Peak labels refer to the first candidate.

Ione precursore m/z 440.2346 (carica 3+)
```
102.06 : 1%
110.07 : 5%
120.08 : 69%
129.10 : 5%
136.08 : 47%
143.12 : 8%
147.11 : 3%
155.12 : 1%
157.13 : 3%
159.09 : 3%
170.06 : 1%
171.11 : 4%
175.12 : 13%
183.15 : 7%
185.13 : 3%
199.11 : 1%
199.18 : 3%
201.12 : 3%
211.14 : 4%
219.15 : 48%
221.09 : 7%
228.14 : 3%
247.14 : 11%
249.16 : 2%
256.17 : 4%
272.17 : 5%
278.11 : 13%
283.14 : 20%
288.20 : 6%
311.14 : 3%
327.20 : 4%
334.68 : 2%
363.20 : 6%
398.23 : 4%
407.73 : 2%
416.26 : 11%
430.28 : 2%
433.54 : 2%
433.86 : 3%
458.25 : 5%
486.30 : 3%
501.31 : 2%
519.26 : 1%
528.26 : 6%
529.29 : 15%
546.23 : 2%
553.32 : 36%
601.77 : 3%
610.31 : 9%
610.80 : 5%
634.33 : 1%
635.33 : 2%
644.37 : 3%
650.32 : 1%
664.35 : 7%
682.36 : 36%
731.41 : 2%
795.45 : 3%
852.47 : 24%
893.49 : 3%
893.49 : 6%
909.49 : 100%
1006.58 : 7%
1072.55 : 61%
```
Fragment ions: 175.12 = y1 +R, 288.20 = y2 +L, 416.26 = y3 +Q, 553.32 = y4 +H, 682.36 = y5 +E, 795.45 = y6 +I, 398.23 = y6 2+, 852.47 = y7 +G, 909.49 = y8 +G, 1072.55 = y9 +Y, 610.31 = y10 2+ +F, 247.14 = b2 +VF, 664.35 = y5-H2O, 528.26 = y9-NH3 2+, 219.15 = a2, 143.12 = internal GI-CO, 171.11 = internal GI, 221.09 = internal YG, 228.14 = internal GGI, 278.11 = internal YGG, 283.14 = internal FY-CO, 311.14 = internal FY, 102.06 = imm. E, 110.07 = imm. H, 120.08 = imm. F, 136.08 = imm. Y
Shortlist:
#1 VFYGGIEHQLR (very high)
Formula: C61H91N17O16; Precursor mass error: -0.8 ppm; Share of listed intensity explained: 81%; Measured neutral mass: 1317.682 Da

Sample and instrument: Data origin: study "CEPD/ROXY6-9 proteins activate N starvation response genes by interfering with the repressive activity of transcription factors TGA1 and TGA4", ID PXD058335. Species sampled: Arabidopsis thaliana. Conditions of this sample: strain: Col-0; material: root; treatment: biotin 150 µM, 1 h; extract: streptavidin pull-down of biotinylated proteins. Proteins were subjected to digestion with trypsin. Instrument: Q Exactive HF. The peak lists were processed by MaxQuant, which moves fragments of known charge to their 1+ m/z.